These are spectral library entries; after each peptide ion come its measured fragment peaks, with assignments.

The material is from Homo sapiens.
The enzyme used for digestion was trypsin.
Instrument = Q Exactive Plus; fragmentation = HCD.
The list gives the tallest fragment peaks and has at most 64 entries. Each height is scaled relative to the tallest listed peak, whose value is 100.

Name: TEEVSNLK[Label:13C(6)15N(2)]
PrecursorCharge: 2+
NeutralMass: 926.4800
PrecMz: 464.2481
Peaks
101.071: 16
102.055: 14 imm. E
129.066: 4
133.128: 9
134.112: 6
136.076: 11
137.103: 6
137.117: 12 y1-H2O
140.071: 18
147.076: 5
151.138: 11
155.127: 12 y1
159.077: 5
168.066: 16
170.045: 4
175.072: 5
185.092: 17
187.144: 11
201.124: 5 int EV-CO
202.083: 11 int SN
203.103: 100 a2
213.087: 10 b2-H2O
222.176: 5
226.164: 6
229.118: 4 int EV
231.098: 45 b2
246.124: 5
247.108: 23
258.109: 5
264.134: 4
268.211: 9 y2
279.197: 11
301.150: 4 int VSN
326.691: 14
343.016: 4
360.142: 6 b3
361.028: 10
368.210: 7
382.256: 9 y3
392.280: 9
403.163: 5
412.184: 7
424.717: 4
430.194: 6 int EVSN
431.087: 7
442.240: 11
452.261: 5 y4-NH3
454.745: 7
469.286: 39 y4
507.315: 6
517.203: 6
543.280: 6
555.323: 6
568.355: 27 y5
618.340: 10
635.368: 6
652.376: 25
679.385: 15 y6-H2O
687.315: 4
696.404: 4
697.398: 70 y6
714.331: 4
808.430: 6 y7-H2O
826.441: 16 y7
Match confidence: 99%

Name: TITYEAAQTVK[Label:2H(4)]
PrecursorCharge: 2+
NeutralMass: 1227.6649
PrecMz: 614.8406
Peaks
129.102: 4
130.086: 2
134.112: 2 y1-NH3
136.076: 6 imm. Y
141.102: 16
142.109: 7
142.123: 3
143.118: 3
147.113: 2
151.139: 3 y1
169.097: 30
171.077: 4
173.129: 3
181.139: 2
186.123: 2
187.144: 100 a2
215.139: 24 b2
227.102: 2
237.123: 20 int TY-CO
240.134: 19
259.104: 2
265.118: 7 int TY
270.108: 2
272.124: 4 int EAA
293.116: 2 int YE
298.176: 5 b3-H2O
311.171: 3
316.186: 6 b3
337.189: 2
351.255: 5 y3
354.176: 6
372.187: 2 int AAQT
389.255: 3
394.162: 3 int TYE
408.226: 3
465.200: 3 int TYEA
470.745: 9
479.314: 3 y4
480.261: 3
512.265: 3
536.238: 3
550.351: 6 y5
585.369: 5
596.818: 2
597.314: 3
621.388: 13 y6
632.373: 2
668.408: 3
669.415: 4
714.388: 6
732.428: 2
743.297: 3
747.326: 2
750.431: 21 y7
843.431: 5
856.393: 3
913.495: 13 y8
940.483: 16
996.531: 3 y9-H2O
1013.539: 2
1014.541: 39 y9
1041.526: 2
1095.634: 2
1263.727: 2
Match confidence: 99%

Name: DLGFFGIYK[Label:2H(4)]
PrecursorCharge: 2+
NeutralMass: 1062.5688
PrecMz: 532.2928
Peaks
111.045: 2
113.060: 1
119.050: 2
120.081: 20 imm. F
131.073: 1
131.086: 6
133.086: 17
133.098: 1
133.128: 4 y1-H2O
134.112: 2 y1-NH3
136.076: 7 imm. Y
137.117: 1
138.092: 1
141.102: 5
143.118: 1 int LG-CO
151.138: 5 y1
155.071: 2
156.102: 4
159.080: 10
171.113: 1 int LG
173.129: 2
177.102: 1 int GF-CO
177.113: 3
183.113: 5
183.149: 1
184.097: 2
185.127: 2
187.145: 2
195.124: 1
199.095: 1
201.073: 2
201.106: 2
201.124: 100 a2
203.128: 1
205.098: 3 int GF
215.138: 1
229.119: 14 b2
243.126: 1
262.120: 1
273.160: 2
286.140: 7 b3
290.189: 1
295.144: 1 int FF
296.195: 2
313.197: 1
314.202: 17 y2
318.182: 4 int LGF
331.174: 1
352.166: 3 int GFF
375.203: 2
381.193: 3
409.187: 12 int GFFG
420.228: 1
427.284: 2 y3
437.255: 1
484.307: 7 y4
494.278: 6
522.272: 3
591.295: 1
631.376: 10 y5
657.341: 1
778.438: 5 y6
834.463: 3
835.465: 25 y7
Match confidence: 99%

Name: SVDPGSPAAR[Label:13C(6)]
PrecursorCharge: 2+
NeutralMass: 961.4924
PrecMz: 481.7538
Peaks
101.072: 4
102.055: 13
116.071: 5
129.102: 4
130.050: 2
131.082: 52
134.994: 5
136.076: 3
137.117: 6
155.082: 8 int PG
159.077: 33
159.113: 88 a2
173.093: 6
173.129: 3
181.140: 7 y1
182.045: 2
185.092: 8 int SP
187.108: 34 b2
201.087: 6
210.637: 5
213.087: 5 int DP
215.102: 4 int VD
234.145: 5
234.171: 5
242.114: 5 int PGS
242.149: 3
245.147: 4 y5-H2O(2+)
252.099: 3
270.109: 5 int DPG
288.120: 5
302.134: 11 b3
310.182: 6
312.120: 4
322.187: 3 y7-H2O(2+)
331.191: 38 y7(2+)
341.179: 3
344.193: 2
345.179: 5
357.142: 5 int DPGS
362.204: 5
370.695: 3
371.188: 4
385.848: 3
420.266: 25 y4
460.236: 3
475.291: 5
507.296: 10 y5
564.320: 27 y6
604.333: 6
610.183: 3
644.350: 4 y7-NH3
651.214: 3
660.373: 3
661.232: 4
661.373: 100 y7
674.173: 3
675.373: 13
706.366: 3
739.228: 7
776.401: 19 y8
786.394: 5
787.409: 4
803.224: 7
804.414: 12
Match confidence: 99%